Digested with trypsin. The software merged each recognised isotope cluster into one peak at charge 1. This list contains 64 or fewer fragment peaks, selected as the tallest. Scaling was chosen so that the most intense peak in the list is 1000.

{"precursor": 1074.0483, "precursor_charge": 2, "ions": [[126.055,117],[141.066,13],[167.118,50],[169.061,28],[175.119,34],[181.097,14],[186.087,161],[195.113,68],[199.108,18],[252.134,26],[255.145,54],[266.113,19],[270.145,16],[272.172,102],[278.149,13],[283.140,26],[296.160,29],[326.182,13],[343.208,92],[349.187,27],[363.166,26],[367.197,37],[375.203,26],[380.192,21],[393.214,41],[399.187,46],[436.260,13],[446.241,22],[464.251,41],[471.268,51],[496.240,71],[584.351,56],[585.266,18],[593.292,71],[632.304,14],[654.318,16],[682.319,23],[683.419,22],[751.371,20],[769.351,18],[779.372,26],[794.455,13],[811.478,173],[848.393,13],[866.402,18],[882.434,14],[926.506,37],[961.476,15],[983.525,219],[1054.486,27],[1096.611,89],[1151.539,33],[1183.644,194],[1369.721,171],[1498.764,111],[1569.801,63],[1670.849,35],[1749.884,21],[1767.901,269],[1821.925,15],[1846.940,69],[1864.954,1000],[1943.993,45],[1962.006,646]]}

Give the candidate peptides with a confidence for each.
ANPPPTAEWSIGDQVLQAPR
Estimated probability: 99%
Not ruled out: none close

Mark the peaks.
175.119: y1 +R
272.172: y2 +P
343.208: y3 +A
471.268: y4 +Q
584.351: y5 +L
683.419: y6 +V
811.478: y7 +Q
926.506: y8 +D
983.525: y9 +G
1096.611: y10 +I
1183.644: y11 +S
1369.721: y12 +W
1498.764: y13 +E
1569.801: y14 +A
1670.849: y15 +T
1767.901: y16 +P
1864.954: y17 +P
1962.006: y18 +P
186.087: b2 +AN
283.140: b3 +P
380.192: b4 +P
326.182: y3-NH3
794.455: y7-NH3
1749.884: y16-H2O
1846.940: y17-H2O
1943.993: y18-H2O
169.061: b2-NH3
266.113: b3-NH3
363.166: b4-NH3
632.304: b7-NH3
255.145: a3
167.118: int. PP-CO
181.097: int. PT-H2O
195.113: int. PP
199.108: int. PT
252.134: int. PTA-H2O
270.145: int. PTA
278.149: int. PPT-H2O
296.160: int. PPT
367.197: int. PPTA
393.214: int. PPPT
399.187: int. PTAE
464.251: int. PPPTA
496.240: int. PPTAE
585.266: int. PTAEW
593.292: int. PPPTAE
682.319: int. PPTAEW